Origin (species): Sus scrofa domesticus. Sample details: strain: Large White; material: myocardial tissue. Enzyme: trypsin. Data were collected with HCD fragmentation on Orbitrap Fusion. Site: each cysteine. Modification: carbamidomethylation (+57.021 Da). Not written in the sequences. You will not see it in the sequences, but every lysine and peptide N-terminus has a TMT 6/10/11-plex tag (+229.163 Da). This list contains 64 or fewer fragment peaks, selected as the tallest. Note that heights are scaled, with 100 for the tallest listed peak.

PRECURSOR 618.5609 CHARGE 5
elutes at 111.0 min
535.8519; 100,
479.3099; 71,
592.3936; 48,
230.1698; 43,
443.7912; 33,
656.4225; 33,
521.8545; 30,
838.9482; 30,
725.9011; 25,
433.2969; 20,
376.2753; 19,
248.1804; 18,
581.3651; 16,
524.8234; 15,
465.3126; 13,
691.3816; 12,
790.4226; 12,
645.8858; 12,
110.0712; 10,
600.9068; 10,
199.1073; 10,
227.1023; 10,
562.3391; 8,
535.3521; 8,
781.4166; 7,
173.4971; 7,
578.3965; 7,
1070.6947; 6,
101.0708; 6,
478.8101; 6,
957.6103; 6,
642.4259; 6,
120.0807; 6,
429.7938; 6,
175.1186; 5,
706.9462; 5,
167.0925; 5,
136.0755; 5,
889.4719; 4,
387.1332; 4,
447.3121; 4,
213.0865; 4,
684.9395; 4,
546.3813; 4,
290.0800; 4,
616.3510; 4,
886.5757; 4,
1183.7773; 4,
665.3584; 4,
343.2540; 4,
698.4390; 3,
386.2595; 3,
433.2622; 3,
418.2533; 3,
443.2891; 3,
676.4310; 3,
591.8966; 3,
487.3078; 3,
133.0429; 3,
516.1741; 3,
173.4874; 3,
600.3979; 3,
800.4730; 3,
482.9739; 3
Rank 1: LKGEALLQTPECEIKEEGK
Assignment confidence: confident
Chemical formula: C125[13C]16H238N28[15N]4O41S
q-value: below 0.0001
Measured neutral mass: 3087.768 Da
Residues whose order the peaks leave open: K2-E4
Ions assigned: 376.28 [y1] | 433.30 [y2] | 562.34 [y3] | 691.38 [y4] | 524.82 [y5++] | 581.37 [y6++] | 645.89 [y7++] | 725.90 [y8++] | 790.42 [y9++] | 838.95 [y10++] | 889.47 [y11++] | 343.25 [b1] | 886.58 [b4] | 443.79 [b4++] | 957.61 [b5] | 479.31 [b5++] | 1070.69 [b6] | 535.85 [b6++] | 1183.78 [b7] | 592.39 [b7++] | 656.42 [b8++] | 706.95 [b9++] | 781.42 [y9-H2O++] | 698.44 [b9-NH3++] | 199.11 [int. TP] | 227.10 [int. PE] | 290.08 [int. EC] | 387.13 [int. PEC] | 487.31 [int. KE] | 516.17 [int. PECE] | 616.35 [int. KEE] | 101.07 [immonium Q] | 133.04 [immonium C(cam)] | 230.17 [whole tag]